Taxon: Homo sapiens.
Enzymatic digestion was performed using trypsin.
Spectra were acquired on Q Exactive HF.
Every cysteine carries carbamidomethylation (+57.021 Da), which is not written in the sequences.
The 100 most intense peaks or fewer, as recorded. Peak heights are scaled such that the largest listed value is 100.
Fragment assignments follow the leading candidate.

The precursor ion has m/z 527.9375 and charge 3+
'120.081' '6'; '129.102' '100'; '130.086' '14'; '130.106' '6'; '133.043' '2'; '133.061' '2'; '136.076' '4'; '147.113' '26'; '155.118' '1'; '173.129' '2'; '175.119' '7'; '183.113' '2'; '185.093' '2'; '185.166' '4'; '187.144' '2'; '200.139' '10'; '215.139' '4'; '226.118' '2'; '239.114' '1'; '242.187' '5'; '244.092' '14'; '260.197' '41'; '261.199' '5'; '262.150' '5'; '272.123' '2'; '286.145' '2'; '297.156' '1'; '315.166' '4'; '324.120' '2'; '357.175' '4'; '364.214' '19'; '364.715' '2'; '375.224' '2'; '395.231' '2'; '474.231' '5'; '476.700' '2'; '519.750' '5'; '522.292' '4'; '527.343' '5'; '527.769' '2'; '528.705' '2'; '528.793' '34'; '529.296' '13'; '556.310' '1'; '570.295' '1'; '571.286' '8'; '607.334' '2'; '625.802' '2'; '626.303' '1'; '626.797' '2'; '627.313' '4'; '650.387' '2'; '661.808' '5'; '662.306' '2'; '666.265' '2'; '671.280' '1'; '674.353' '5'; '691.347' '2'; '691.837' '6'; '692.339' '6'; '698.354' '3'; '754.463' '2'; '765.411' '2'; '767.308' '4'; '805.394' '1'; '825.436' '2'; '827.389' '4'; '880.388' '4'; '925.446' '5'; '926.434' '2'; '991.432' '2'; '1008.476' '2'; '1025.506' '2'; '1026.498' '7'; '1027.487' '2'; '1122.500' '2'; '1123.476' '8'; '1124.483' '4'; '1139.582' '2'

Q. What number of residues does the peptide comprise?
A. It has 13 residues.

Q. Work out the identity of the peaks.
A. 120.08 -> immonium F | 129.10 -> y1-H2O | 130.09 -> y1-NH3 | 130.11 -> y1-H2O iso1 | 133.04 -> immonium C(cam) | 147.11 -> y1 | 183.11 -> b2-NH3 | 200.14 -> b2 | 242.19 -> y2-H2O | 260.20 -> y2 | 261.20 -> y2 iso1 | 297.16 -> b3-H2O | 315.17 -> b3 | 357.18 -> int. DQL | 375.22 -> y3 | 522.29 -> y4 | 556.31 -> b5 | 570.30 -> y9(2+) | 625.80 -> y10-NH3(2+) | 626.30 -> y10-NH3(2+) iso1 | 650.39 -> y5 | 661.81 -> b11(2+) | 662.31 -> b11(2+) iso1 | 691.84 -> y11(2+) | 692.34 -> y11(2+) iso1 | 765.41 -> y6 | 925.45 -> y7 | 1008.48 -> y8-H2O | 1026.50 -> y8 | 1139.58 -> y9

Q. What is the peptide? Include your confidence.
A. AKDQLTCN(+0.98)KFDLK [confident, 99%]